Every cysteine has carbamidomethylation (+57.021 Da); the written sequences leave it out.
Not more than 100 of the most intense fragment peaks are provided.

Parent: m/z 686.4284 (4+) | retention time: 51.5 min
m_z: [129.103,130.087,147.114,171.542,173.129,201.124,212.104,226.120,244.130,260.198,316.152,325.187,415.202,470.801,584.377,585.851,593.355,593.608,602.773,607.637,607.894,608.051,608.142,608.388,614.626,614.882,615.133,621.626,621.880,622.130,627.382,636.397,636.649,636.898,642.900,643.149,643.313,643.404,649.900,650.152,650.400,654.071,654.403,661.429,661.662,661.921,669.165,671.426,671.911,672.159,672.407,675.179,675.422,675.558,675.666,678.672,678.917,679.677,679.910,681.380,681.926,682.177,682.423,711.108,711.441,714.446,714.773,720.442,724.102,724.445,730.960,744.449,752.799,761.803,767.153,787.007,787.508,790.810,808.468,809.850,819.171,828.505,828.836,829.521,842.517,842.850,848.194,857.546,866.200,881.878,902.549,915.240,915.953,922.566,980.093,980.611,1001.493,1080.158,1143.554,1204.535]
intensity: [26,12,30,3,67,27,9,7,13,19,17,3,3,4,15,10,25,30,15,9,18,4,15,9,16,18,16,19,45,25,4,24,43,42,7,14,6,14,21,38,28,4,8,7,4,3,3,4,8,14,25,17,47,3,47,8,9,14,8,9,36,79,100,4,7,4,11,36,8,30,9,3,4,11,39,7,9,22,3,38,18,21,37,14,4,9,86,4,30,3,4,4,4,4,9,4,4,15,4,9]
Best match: TVDKKIVRTEIGVLLRLSHPNIIK
Estimated confidence: very high
Modified residues: none
Molecular formula: C124H220N36O33
Theoretical neutral mass: 2741.6644 Da
Explained intensity: 58%
Protein: Calcium/calmodulin-dependent protein kinase type IV (CAMK4, Q16566)
Protein's organism: Homo sapiens
Measured neutral mass: 2741.684 Da
Marked peaks:
147.114 y1
260.198 y2
584.377 y5
808.468 y7
787.007 y14^2+
980.093 y17^2+
724.445 y19^3+
767.153 y20^3+
809.850 y21^3+
607.637 y21^4+
848.194 y22^3+
636.397 y22^4+
201.124 b2
316.152 b3
470.801 b8^2+
585.851 b10^2+
720.442 b13^2+
608.051 b16^3+
1080.158 b19^2+
752.799 b20^3+
790.810 b21^3+
828.505 b22^3+
866.200 b23^3+
129.103 y1-H2O
130.087 y1-NH3
643.404 y11-H2O^2+
842.517 y15-H2O^2+
711.441 b13-H2O^2+
173.129 a2
681.926 prec-H2O^4+
682.177 prec-NH3^4+
325.187 int PNI
607.894 y21^4+ isotope
608.142 y21^4+ 2nd isotope
608.388 y21^4+ 3rd isotope
636.649 y22^4+ isotope
636.898 y22^4+ 2nd isotope
682.423 prec-NH3^4+ isotope
787.508 y14^2+ isotope
828.836 b22^3+ isotope

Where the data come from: Species of origin: Homo sapiens. The sample was digested using trypsin. Precursors were fragmented using HCD.